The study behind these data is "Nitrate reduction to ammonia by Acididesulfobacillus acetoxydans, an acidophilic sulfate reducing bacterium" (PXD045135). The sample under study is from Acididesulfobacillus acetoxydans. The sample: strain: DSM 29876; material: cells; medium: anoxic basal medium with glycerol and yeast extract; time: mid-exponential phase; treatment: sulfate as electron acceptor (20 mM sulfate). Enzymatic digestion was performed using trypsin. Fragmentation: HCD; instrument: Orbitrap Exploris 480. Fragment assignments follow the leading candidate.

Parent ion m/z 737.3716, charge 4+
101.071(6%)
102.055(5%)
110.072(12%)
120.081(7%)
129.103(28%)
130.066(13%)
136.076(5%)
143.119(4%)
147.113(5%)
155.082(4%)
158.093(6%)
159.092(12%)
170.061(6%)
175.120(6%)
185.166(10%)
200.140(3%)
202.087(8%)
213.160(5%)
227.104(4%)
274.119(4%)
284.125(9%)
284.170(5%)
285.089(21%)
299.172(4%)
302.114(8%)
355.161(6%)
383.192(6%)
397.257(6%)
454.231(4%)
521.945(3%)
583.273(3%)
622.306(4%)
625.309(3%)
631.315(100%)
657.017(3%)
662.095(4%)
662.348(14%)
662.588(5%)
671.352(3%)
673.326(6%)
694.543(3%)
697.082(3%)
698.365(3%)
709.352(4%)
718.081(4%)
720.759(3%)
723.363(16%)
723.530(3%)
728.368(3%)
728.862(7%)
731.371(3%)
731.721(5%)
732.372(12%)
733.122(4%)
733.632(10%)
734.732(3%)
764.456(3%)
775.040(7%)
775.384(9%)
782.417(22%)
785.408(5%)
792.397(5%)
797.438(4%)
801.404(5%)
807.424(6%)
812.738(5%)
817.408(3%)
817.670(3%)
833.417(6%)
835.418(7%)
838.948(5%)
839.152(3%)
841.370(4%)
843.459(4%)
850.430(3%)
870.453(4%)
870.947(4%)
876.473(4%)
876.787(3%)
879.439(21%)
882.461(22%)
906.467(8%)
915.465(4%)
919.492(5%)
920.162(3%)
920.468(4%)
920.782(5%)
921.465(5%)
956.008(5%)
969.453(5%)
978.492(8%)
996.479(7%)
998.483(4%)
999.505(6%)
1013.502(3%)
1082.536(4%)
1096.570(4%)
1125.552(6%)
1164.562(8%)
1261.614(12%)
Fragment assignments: 147.113 = y1 +K, 284.170 = y2 +H, 397.257 = y3 +I, 833.417 = y7, 996.479 = y8 +Y, 698.365 = y12²⁺, 782.417 = y14²⁺ +PA, 521.945 = y14³⁺, 838.948 = y15²⁺ +I, 1096.570 = y19²⁺, 731.371 = y19³⁺, 882.461 = y23³⁺, 662.095 = y23⁴⁺, 920.782 = y24³⁺ +D, 302.114 = b2 +WD, 129.103 = y1-H2O, 274.119 = a2, 733.122 = precursor-NH3⁴⁺, 101.071 = imm(Q), 102.055 = imm(E), 110.072 = imm(H), 136.076 = imm(Y), 159.092 = imm(W)
Leading candidate: WDPEQVEEEKIPALGTKYYSADIHK (confidence 0.90)
Mass error: +4.3 ppm | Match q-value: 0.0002 | Protein match: Polyamine aminopropyltransferase (speE, A0A8S0W6K7) | Protein's organism: Acididesulfobacillus acetoxydans | Order not shown by the fragments: P3-V6, E7-K10, P12-A13, L14-K17, Y19-D22
Probable second peptide in the scan: LVPGEVSENFNIR, 2+, precursor 737.39. Ions: 175.120 = y1, 213.160 = b2, 792.397 = y6, 879.439 = y7, 1164.562 = y10, 1261.614 = y11